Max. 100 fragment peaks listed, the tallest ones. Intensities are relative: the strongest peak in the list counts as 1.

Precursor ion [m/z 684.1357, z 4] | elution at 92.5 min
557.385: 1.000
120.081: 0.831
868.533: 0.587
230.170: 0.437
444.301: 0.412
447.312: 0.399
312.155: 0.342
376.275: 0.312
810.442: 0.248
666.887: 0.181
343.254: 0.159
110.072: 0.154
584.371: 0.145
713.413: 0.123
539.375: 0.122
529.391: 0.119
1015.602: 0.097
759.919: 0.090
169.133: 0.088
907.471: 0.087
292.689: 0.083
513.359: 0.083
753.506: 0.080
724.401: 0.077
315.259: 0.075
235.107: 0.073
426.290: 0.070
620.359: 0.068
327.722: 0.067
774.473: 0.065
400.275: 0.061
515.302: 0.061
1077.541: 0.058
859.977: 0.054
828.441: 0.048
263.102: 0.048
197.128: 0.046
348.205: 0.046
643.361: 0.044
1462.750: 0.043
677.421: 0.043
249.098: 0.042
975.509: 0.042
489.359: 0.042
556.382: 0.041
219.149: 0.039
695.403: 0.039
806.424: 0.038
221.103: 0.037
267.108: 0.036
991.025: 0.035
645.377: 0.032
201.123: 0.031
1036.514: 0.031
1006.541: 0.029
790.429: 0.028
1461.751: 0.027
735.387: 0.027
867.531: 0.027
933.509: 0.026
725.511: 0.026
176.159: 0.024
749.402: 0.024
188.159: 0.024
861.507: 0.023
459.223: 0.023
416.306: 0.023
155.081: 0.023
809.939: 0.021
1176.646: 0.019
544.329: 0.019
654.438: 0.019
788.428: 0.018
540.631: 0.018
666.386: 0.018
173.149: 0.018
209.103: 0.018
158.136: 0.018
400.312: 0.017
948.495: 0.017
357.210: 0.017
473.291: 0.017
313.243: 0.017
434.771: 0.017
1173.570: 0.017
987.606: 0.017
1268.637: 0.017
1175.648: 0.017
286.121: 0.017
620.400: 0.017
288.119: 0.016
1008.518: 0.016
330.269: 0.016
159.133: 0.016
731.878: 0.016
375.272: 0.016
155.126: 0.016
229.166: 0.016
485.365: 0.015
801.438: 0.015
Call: (+229.16)-ITLPVDFVTADK(+229.16)FDEHAK(+229.16)
How sure: confident, 99%
Calculated mass: 2732.5358 Da; Share of listed intensity explained: 83%; Bond coverage: 17 of 17; Order taken from the database: none
Ions assigned: 110.07 [immonium H], 120.08 [immonium F], 169.13 [int PV-CO], 197.13 [int PV], 201.12 [int VT], 209.10 [int HA], 230.17 [intact tag], 235.11 [int DF-CO], 249.10 [int EH-H2O], 263.10 [int DF], 267.11 [int EH], 288.12 [int TAD], 292.69 [y3^2], 312.16 [int PVD], 315.26 [a1], 343.25 [b1], 348.21 [y4-H2O^2], 357.21 [y4^2], 376.28 [y1], 416.31 [a2], 426.29 [b2-H2O], 444.30 [b2], 447.31 [y2], 459.22 [int PVDF], 473.29 [int DK(+229.16)], 529.39 [a3], 539.38 [b3-H2O], 540.63 [y10^3], 544.33 [int ADK(+229.16)], 557.39 [b3], 584.37 [y3], 620.36 [int DK(+229.16)F], 645.38 [int TADK(+229.16)], 654.44 [b4], 666.89 [y7^2], 695.40 [y4-H2O], 713.41 [y4], 724.40 [y8^2], 725.51 [a5], 735.39 [int DK(+229.16)FD], 749.40 [int K(+229.16)FDE], 753.51 [b5], 759.92 [y9^2], 801.44 [y10-H2O^2], 810.44 [y10^2], 828.44 [y5], 859.98 [y11^2], 868.53 [b6], 933.51 [y12^2], 975.51 [y6], 987.61 [a7], 991.03 [y13^2], 1015.60 [b7]

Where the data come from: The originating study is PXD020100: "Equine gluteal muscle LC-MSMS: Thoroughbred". The sample was prepared from Equus caballus. Experimental condition: strain: Thoroughbred; material: gluteus medius muscle; mixed groups: 5 RER-susceptible and 5 control horses in one TMT11 multiplex. Protease used: trypsin. Spectra from Q Exactive HF.